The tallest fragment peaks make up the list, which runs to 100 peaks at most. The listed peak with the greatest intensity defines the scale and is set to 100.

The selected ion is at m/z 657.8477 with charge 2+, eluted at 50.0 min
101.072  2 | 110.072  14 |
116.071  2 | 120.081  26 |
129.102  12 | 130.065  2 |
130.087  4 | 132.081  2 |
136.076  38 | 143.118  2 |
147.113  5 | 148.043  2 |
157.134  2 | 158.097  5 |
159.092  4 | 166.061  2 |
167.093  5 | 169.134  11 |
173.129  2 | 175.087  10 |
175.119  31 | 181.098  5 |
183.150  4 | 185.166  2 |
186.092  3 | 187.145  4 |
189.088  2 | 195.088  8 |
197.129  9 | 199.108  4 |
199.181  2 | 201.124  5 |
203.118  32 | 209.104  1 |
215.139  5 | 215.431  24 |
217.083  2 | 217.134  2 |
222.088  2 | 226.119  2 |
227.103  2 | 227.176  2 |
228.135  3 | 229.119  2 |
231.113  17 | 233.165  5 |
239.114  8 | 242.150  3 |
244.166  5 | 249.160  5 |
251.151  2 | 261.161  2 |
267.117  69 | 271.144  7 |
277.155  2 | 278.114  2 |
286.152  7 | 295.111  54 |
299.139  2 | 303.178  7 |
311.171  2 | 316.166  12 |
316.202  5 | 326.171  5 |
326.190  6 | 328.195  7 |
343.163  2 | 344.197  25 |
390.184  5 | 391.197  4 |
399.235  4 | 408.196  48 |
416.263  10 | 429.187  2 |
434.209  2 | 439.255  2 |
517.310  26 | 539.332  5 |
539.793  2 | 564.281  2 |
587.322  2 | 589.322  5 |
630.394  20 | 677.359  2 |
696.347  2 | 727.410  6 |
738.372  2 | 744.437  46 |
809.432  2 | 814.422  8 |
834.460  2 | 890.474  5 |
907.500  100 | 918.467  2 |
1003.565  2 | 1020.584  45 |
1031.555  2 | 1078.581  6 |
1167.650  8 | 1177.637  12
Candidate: M(ox)FLYNITLQR
Estimated confidence: 50%
Also possible: M(ox)FLYNLTLQR (50%)
Neutral mass: 1313.681 Da
Fragment matches (best match): 101.072 = immonium Q, 120.081 = immonium F, 136.076 = immonium Y, 175.119 = y_1, 187.145 = internal IT-CO, 197.129 = internal IT-H2O, 215.139 = internal IT, 228.135 = internal NI, 231.113 = b_2-CH4SO, 233.165 = internal FL-CO, 242.150 = internal LQ, 249.160 = internal LY-CO, 261.161 = internal FL, 267.117 = a_2, 277.155 = internal LY, 278.114 = internal YN, 286.152 = y_2-NH3, 295.111 = b_2, 303.178 = y_2, 344.197 = b_3-CH4SO, 390.184 = b_3-H2O, 391.197 = internal LYN, 399.235 = y_3-NH3, 408.196 = b_3, 416.263 = y_3, 517.310 = y_4, 630.394 = y_5, 727.410 = y_6-NH3, 744.437 = y_6, 890.474 = y_7-NH3, 907.500 = y_7, 1003.565 = y_8-NH3, 1020.584 = y_8, 1167.650 = y_9

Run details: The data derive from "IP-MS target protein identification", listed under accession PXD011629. Experimental condition: material: SDS-PAGE gel band of immunoprecipitate; treatment: immunoprecipitation with monoclonal antibody; extract: antibody pull-down, in-gel digest. The digesting enzyme was trypsin. Precursor fragmentation: HCD.